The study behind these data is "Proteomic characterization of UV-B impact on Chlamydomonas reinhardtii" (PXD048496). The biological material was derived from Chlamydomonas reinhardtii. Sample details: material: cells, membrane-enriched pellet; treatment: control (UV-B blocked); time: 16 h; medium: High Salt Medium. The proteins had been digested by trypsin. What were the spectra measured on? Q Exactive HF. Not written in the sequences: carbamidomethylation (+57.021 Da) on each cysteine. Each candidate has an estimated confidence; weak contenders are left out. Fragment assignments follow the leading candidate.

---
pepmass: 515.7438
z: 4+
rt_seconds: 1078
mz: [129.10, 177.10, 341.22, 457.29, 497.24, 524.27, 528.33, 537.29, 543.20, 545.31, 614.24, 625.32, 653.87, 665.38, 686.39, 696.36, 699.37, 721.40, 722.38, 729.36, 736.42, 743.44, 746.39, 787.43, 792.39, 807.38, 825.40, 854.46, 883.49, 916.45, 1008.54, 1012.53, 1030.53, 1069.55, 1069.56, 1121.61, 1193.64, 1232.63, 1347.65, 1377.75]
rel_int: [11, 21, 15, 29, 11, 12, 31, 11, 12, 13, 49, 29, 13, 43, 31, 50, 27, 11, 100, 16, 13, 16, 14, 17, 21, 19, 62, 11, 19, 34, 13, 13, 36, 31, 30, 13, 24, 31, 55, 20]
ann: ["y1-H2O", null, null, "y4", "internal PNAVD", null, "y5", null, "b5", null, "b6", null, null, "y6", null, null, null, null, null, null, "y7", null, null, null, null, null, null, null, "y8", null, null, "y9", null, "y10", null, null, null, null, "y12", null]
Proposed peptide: TDDPNAVDYGEFAHAPGRK (confidence 0.99)
Modifications: none; Mass error: +3.2 ppm; Intensity explained: 31%; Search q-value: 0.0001; Protein: Dynamin-related GTPase (CHLRE_05g245950v5, A0A2K3DS62); Protein's organism: Chlamydomonas reinhardtii
Likely interfering peptide: GFEATYDVK [z=2] - y4 524.27, y5 625.32, y6 696.36, y7 825.40